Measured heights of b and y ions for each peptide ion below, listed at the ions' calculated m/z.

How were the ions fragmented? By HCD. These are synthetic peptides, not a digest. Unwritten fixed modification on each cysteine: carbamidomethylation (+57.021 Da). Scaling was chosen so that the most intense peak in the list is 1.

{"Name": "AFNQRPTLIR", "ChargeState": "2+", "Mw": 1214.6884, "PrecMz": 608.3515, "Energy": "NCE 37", "masses": [175.119, 219.113, 288.203, 300.197, 333.156, 401.287, 442.277, 461.214, 464.754, 499.299, 502.335, 572.833, 599.388, 617.315, 815.416, 928.500, 997.590, 1041.584], "heights": [1.00, 0.24, 0.08, 0.02, 0.08, 0.03, 0.07, 0.02, 0.03, 0.07, 0.05, 0.02, 0.94, 0.17, 0.11, 0.30, 0.02, 0.22], "ion": ["y1+", "b2+", "y2+", "y5++", "b3+", "y3+", "y7++", "b4+", "b8++", "y8++", "y4+", "y9++", "y5+", "b5+", "b7+", "b8+", "y8+", "b9+"]}

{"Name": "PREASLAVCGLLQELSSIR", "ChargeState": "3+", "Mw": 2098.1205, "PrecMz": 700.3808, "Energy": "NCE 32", "masses": [175.119, 288.203, 363.201, 375.235, 412.735, 462.267, 473.272, 492.750, 521.261, 541.273, 575.351, 634.345, 638.340, 654.357, 698.374, 704.394, 725.394, 762.896, 824.462, 832.452, 945.536, 1041.515, 1058.620, 1115.642, 1154.599, 1267.683, 1275.673], "heights": [0.20, 0.09, 0.10, 0.15, 0.08, 0.40, 0.07, 0.10, 0.20, 0.06, 0.43, 0.08, 0.06, 0.23, 0.09, 0.57, 0.62, 0.09, 0.47, 1.00, 0.68, 0.46, 0.10, 0.33, 0.23, 0.10, 0.21], "ion": ["y1+", "y2+", "b7++", "y3+", "b8++", "y4+", "y8++", "b9++", "b10++", "b5+", "y5+", "b12++", "y11++", "b6+", "b13++", "y6+", "b7+", "b14++", "b8+", "y7+", "y8+", "b10+", "y9+", "y10+", "b11+", "b12+", "y11+"]}

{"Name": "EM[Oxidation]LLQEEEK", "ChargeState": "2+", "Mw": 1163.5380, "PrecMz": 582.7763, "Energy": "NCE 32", "masses": [147.113, 276.155, 277.085, 331.653, 388.195, 390.169, 405.198, 444.737, 503.253, 518.255, 534.241, 631.312, 662.299, 760.355, 775.383, 888.467, 1035.503], "heights": [0.20, 0.25, 0.43, 0.01, 0.05, 0.16, 0.18, 0.02, 0.03, 0.04, 0.55, 0.01, 0.97, 0.01, 0.98, 1.00, 0.01], "ion": ["y1+", "y2+", "b2+", "y5++", "y6++", "b3+", "y3+", "y7++", "b4+", "y8++", "y4+", "b5+", "y5+", "b6+", "y6+", "y7+", "y8+"]}

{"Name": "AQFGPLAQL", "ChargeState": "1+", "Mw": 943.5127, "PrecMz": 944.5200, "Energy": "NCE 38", "masses": [132.102, 200.103, 260.160, 331.198, 347.171, 404.193, 541.334, 598.356, 614.330, 685.367], "heights": [0.02, 1.00, 0.12, 0.09, 0.08, 0.06, 0.11, 0.01, 0.05, 0.02], "ion": ["y1+", "b2+", "y2+", "y3+", "b3+", "b4+", "y5+", "y6+", "b6+", "b7+"]}

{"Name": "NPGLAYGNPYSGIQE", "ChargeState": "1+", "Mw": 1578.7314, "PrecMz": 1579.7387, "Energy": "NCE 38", "masses": [212.103, 269.124, 276.119, 382.208, 453.246, 533.257, 616.309, 673.330, 793.373], "heights": [1.00, 0.68, 0.33, 0.32, 0.31, 0.09, 0.09, 0.25, 0.21], "ion": ["b2+", "b3+", "y2+", "b4+", "b5+", "y5+", "b6+", "b7+", "y7+"]}